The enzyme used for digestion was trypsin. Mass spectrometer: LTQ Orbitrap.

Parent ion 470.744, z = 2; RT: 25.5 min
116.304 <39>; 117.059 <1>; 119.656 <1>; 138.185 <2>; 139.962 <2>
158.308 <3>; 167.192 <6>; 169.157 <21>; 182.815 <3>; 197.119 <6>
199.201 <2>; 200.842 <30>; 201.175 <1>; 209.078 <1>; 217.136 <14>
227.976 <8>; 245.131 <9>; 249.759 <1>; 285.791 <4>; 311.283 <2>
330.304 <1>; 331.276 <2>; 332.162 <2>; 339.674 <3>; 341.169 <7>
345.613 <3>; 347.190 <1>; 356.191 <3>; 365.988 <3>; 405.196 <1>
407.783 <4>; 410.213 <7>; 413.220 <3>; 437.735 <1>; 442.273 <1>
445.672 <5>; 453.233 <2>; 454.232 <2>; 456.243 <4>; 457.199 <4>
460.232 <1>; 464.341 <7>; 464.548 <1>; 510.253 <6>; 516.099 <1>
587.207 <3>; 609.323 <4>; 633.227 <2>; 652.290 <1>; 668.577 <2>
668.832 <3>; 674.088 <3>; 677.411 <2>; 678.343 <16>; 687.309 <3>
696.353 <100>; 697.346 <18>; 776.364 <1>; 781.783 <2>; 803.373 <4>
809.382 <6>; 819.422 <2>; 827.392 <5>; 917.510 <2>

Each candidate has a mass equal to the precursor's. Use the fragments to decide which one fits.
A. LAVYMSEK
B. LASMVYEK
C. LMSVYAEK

Option: C; peptide: LMSVYAEK. Matching the b and y ions to the spectrum gives 1 for A, 1 for B and 7 for C.

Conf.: 0.99
Fragment ions:
m/z 217.14: a2
m/z 245.13: b2
m/z 332.16: b3
m/z 339.67: y6-H2O++
m/z 347.19: y3
m/z 405.20: y7-H2O++
m/z 413.22: b4-H2O
m/z 510.25: y4
m/z 609.32: y5
m/z 678.34: y6-H2O
m/z 696.35: y6
m/z 776.36: b7-H2O
m/z 809.38: y7-H2O
m/z 827.39: y7